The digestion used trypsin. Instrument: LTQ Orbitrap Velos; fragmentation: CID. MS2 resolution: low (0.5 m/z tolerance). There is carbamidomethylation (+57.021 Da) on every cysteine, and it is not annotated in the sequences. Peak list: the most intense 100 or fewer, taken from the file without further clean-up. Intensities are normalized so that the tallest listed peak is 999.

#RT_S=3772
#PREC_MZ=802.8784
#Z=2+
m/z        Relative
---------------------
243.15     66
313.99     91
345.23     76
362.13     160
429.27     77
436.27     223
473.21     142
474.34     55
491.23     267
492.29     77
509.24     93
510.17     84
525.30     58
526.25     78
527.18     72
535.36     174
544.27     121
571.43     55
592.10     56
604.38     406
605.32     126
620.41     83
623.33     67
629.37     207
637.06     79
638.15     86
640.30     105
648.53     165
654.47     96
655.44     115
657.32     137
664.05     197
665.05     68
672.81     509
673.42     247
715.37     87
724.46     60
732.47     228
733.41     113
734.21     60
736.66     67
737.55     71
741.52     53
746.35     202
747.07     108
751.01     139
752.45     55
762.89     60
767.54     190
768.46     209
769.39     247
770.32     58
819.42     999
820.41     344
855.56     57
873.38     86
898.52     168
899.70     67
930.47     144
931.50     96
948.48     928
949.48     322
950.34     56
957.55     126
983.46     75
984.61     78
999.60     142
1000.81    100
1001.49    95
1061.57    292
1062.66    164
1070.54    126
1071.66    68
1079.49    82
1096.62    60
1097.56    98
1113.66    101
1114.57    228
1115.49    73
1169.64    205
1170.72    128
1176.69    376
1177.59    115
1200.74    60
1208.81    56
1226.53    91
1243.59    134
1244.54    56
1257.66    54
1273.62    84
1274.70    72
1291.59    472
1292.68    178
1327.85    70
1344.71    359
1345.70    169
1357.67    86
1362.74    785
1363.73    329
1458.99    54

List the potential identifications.
NQADDLESQLENTK, fairly confident

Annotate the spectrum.
243.15: b2, 345.23: y3-NH3, 362.13: y3, 429.27: b4, 491.23: y4, 492.29: y4 isotope, 526.25: b5-H2O, 544.27: b5, 604.38: y5, 605.32: y5 isotope, 629.37: a6, 640.30: b6-NH3, 657.32: b6, 672.81: y12-H2O++, 715.37: y6-NH3, 732.47: y6, 733.41: y6 isotope, 769.39: b7-NH3, 770.32: b7-NH3 isotope, 819.42: y7, 820.41: y7 isotope, 873.38: b8, 930.47: y8-H2O, 948.48: y8, 949.48: y8 isotope, 983.46: b9-H2O, 1001.49: b9, 1061.57: y9, 1062.66: y9 isotope, 1096.62: b10-H2O, 1097.56: b10-NH3, 1114.57: b10, 1115.49: b10 isotope, 1176.69: y10, 1177.59: y10 isotope, 1226.53: b11-NH3, 1243.59: b11, 1244.54: b11 isotope, 1273.62: y11-H2O, 1291.59: y11, 1292.68: y11 isotope, 1357.67: b12, 1362.74: y12, 1363.73: y12 isotope

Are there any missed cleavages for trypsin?
Missed sites: 0.

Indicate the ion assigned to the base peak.
The ion y7 accounts for m/z 819.42: the last 7 residues (SQLENTK), charge 1+.

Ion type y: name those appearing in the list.
y3, y4, y5, y6, y7, y8, y9, y10, y11 and y12.

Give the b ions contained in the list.
b2, b4, b5, b6, b8, b9, b10, b11 and b12.